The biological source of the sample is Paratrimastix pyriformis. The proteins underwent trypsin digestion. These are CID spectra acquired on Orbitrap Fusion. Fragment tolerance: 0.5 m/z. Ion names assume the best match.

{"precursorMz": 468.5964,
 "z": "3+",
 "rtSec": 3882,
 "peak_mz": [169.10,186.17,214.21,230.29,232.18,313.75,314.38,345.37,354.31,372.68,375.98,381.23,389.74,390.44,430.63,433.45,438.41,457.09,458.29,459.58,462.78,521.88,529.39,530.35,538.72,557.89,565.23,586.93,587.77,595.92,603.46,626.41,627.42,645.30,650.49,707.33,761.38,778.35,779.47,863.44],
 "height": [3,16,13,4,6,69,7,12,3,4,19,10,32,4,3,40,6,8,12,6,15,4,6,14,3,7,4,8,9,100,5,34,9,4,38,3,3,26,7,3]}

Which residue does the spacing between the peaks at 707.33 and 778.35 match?
The step is 71.02; alanine (A) has residue mass 71.04 and matches it.

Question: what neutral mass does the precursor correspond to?
1402.767 Da, obtained as 3 × (m/z − 1.00728).

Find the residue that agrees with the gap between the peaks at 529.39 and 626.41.
A residue mass of 97.05, that of proline (P), matches the observed gap of 97.02.

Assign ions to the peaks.
232.18 y2 +GR
458.29 y4 +LI
529.39 y5 +A
626.41 y6 +P
313.75 y6^2+
595.92 y11^2+
645.30 y12^2+ +V
214.21 b2 +NV
457.09 b4 +NE
707.33 b6 +HL
354.31 b6^2+
778.35 b7 +A
389.74 b7^2+
438.41 b8^2+ +P
761.38 b7-NH3
186.17 a2
345.37 y3 or b6-H2O^2+
462.78 precursor-H2O^3+
627.42 y6 isotope
779.47 b7 isotope

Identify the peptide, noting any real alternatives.
NVNEHLAPALIGR
Est. probability: 99%

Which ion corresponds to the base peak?
The peak at m/z 595.92 is assigned to y11^2+, which represents the last 11 residues (NEHLAPALIGR), charge 2+.

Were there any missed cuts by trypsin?
Missed cleavages: none.

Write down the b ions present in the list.
b2, b4, b6, b7 and b8.